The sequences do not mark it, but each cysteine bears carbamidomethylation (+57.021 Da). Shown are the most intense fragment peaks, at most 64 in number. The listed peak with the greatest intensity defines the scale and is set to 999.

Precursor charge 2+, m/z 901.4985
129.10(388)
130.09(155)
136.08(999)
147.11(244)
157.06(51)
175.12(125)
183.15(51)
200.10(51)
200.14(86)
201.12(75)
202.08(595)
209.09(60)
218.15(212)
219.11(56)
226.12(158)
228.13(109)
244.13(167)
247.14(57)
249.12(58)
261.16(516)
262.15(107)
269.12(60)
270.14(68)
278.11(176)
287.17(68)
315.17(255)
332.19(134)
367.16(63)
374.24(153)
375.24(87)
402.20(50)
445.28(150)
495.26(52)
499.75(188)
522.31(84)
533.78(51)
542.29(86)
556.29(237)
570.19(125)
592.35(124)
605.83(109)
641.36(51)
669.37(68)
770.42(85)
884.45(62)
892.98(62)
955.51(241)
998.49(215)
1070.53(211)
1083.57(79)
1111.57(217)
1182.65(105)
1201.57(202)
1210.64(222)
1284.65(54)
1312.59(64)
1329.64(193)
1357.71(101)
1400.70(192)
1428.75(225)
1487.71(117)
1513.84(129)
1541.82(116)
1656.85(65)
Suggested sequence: ERELLNENIVFAINK
Est. probability: 0.98
Modified residues: none
Elemental formula: C80H132N22O25
Theoretical neutral mass: 1800.9734 Da
Explained intensity: 42%
Source protein: Stomatin-like protein stl-1 (stl-1, H2FLJ1)
Location: 149-163
Organism: Caenorhabditis elegans
Precursor neutral mass: 1800.982 Da
Residues the ladder does not order: E1-L5, N6-E7
Peak assignments:
129.10(388) (y1-H2O+)
130.09(155) (y1-NH3+)
136.08(999) (n/a)
147.11(244) (y1+)
157.06(51) (n/a)
175.12(125) (n/a)
183.15(51) (n/a)
200.10(51) (n/a)
200.14(86) (n/a)
201.12(75) (n/a)
202.08(595) (n/a)
209.09(60) (n/a)
218.15(212) (n/a)
219.11(56) (n/a)
226.12(158) (n/a)
228.13(109) (n/a)
244.13(167) (y2-NH3+)
247.14(57) (n/a)
249.12(58) (n/a)
261.16(516) (y2+)
262.15(107) (n/a)
269.12(60) (b2-NH3+)
270.14(68) (n/a)
278.11(176) (n/a)
287.17(68) (n/a)
315.17(255) (n/a)
332.19(134) (n/a)
367.16(63) (n/a)
374.24(153) (y3+)
375.24(87) (n/a)
402.20(50) (n/a)
445.28(150) (y4+)
495.26(52) (n/a)
499.75(188) (b8++)
522.31(84) (n/a)
533.78(51) (n/a)
542.29(86) (n/a)
556.29(237) (b9++)
570.19(125) (n/a)
592.35(124) (y5+)
605.83(109) (b10++)
641.36(51) (b5+)
669.37(68) (n/a)
770.42(85) (n/a)
884.45(62) (b7+)
892.98(62) (parent-NH3++)
955.51(241) (n/a)
998.49(215) (b8+)
1070.53(211) (n/a)
1083.57(79) (a9+)
1111.57(217) (b9+)
1182.65(105) (a10+)
1201.57(202) (n/a)
1210.64(222) (b10+)
1284.65(54) (n/a)
1312.59(64) (n/a)
1329.64(193) (n/a)
1357.71(101) (b11+)
1400.70(192) (n/a)
1428.75(225) (b12+)
1487.71(117) (n/a)
1513.84(129) (a13+)
1541.82(116) (b13+)
1656.85(65) (n/a)
Further peaks fit a co-eluting peptide: SNLSAQMDGQTFFLSR/2 at m/z 901.43, with y1+ 175.12, b2+ 202.08, y2+ 262.15, b3+ 315.17, y3+ 375.24, b4+ 402.20, y4+ 522.31, y5+ 669.37, y6+ 770.42, y8+ 955.51, y9+ 1070.53, y10+ 1201.57

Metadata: Species listed for the study: Caenorhabditis elegans and Homo sapiens. Protein digestion was performed with trypsin. These are HCD spectra acquired on Q Exactive HF.